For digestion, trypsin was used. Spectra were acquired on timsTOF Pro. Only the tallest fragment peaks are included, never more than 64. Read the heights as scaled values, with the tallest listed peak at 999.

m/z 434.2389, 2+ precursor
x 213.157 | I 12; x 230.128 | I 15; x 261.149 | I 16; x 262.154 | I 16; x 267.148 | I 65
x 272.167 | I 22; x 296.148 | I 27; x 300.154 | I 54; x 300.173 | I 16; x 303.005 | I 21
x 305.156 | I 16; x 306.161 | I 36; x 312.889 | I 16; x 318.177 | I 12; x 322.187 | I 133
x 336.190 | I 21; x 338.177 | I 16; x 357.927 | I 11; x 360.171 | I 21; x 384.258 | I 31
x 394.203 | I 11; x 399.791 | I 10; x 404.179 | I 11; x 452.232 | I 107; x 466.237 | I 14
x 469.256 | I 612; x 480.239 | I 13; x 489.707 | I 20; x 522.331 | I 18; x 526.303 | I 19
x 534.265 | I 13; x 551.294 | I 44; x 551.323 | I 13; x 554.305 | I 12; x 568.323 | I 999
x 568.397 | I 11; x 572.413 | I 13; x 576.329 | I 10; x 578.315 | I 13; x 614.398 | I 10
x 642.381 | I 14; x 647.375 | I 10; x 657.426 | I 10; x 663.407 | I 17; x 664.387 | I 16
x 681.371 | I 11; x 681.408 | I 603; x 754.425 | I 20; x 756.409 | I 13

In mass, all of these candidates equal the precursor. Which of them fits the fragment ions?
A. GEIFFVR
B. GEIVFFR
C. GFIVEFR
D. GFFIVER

B
Compare the matched b and y ions: 3 for A, 5 for B, 2 for C and 0 for D.

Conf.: firm
Identified fragments: 300.154 is b(3), 322.187 is y(2), 452.232 is y(3)-17, 469.256 is y(3), 551.294 is y(4)-17, 568.323 is y(4), 664.387 is y(5)-17, 681.408 is y(5)